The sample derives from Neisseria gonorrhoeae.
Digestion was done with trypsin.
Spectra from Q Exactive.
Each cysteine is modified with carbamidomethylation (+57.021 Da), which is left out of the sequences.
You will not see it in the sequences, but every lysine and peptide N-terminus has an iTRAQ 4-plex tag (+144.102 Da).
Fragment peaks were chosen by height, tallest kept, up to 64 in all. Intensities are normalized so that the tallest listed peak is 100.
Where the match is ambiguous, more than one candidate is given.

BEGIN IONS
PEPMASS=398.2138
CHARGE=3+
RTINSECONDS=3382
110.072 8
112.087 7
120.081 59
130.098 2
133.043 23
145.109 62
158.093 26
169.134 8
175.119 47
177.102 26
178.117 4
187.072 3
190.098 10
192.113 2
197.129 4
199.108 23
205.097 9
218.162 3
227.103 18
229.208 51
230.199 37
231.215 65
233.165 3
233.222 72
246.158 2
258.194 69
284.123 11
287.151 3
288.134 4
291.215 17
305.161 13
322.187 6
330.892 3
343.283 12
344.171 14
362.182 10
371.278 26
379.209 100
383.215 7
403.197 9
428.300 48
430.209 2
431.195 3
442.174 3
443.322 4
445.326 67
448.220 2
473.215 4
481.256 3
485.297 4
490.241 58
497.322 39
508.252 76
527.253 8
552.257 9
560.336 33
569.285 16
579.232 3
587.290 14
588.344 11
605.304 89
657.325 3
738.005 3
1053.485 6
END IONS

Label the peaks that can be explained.
| m/z | ion |
|---|---|
| 175.119 | y1 |
| 322.187 | y2 |
| 379.209 | y3 |
| 508.252 | y4 |
| 605.304 | y5 |
| 258.194 | b1 |
| 371.278 | b2 |
| 428.300 | b3 |
| 158.093 | y1-NH3 |
| 305.161 | y2-NH3 |
| 362.182 | y3-NH3 |
| 490.241 | y4-H2O |
| 587.290 | y5-H2O |
| 230.199 | a1 |
| 343.283 | a2 |
| 177.102 | int GF-CO |
| 187.072 | int EG |
| 199.108 | int PE-CO |
| 205.097 | int GF |
| 227.103 | int PE |
| 284.123 | int PEG |
| 431.195 | int PEGF |
| 112.087 | immonium R-NH3 |
| 120.081 | immonium F |
| 133.043 | immonium C(cam) |
| 145.109 | intact tag |

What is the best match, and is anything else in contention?
LLGCPEGFR [99%]

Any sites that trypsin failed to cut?
No missed sites.

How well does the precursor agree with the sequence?
The error is +0.3 ppm relative to the theoretical m/z of 398.2137.

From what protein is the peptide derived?
Formate--tetrahydrofolate ligase (fhs, Q5FAG1), residues 501 to 509.

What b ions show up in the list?
b1, b2 and b3.